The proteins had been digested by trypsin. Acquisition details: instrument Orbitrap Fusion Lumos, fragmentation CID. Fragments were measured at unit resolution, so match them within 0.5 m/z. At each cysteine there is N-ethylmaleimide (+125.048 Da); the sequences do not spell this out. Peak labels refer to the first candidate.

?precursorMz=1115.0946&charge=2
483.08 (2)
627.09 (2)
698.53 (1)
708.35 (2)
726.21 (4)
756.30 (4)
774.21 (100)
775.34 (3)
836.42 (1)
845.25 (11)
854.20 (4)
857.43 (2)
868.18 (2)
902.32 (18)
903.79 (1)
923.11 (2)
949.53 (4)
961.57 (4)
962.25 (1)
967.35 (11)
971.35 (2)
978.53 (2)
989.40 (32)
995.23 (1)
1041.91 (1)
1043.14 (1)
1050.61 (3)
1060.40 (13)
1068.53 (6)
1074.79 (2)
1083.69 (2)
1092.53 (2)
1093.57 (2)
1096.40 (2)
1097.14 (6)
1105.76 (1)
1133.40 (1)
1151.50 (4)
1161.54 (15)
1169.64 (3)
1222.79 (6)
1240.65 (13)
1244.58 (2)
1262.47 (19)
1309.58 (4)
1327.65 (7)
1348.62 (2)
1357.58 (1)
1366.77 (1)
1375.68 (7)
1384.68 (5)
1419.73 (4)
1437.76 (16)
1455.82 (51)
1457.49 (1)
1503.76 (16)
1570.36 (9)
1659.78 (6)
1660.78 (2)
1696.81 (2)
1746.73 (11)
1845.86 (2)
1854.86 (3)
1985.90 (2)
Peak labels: 774.21 is y(8), 845.25 is y(9) +A, 902.32 is y(10) +G, 989.40 is y(11) +S, 1060.40 is y(12) +A, 1161.54 is y(13) +T, 1262.47 is y(14) +T, 1375.68 is y(15) +I, 1503.76 is y(16) +Q, 1659.78 is y(18) +GV, 1746.73 is y(19) +S, 726.21 is b(9), 854.20 is b(10) +Q, 967.35 is b(11) +I, 1068.53 is b(12) +T, 1169.64 is b(13) +T, 1240.65 is b(14) +A, 1327.65 is b(15) +S, 1384.68 is b(16) +G, 1455.82 is b(17) +A, 1696.81 is b(20) +PGS, 1854.86 is b(22) +GT, 756.30 is y(8)-H2O, 971.35 is y(11)-H2O, 1244.58 is y(14)-H2O, 708.35 is b(9)-H2O, 949.53 is b(11)-H2O, 1050.61 is b(12)-H2O, 1151.50 is b(13)-H2O, 1309.58 is b(15)-H2O, 1437.76 is b(17)-H2O, 775.34 is y(8) isotope, 1660.78 is y(18) isotope
Rank 1: ALAGAVSGVQITTASGAPGSGTSIR
Probability: 99%
Chemical formula: C93H161N29O34 | Calculated mass: 2228.1761 Da | Intensity explained: 85%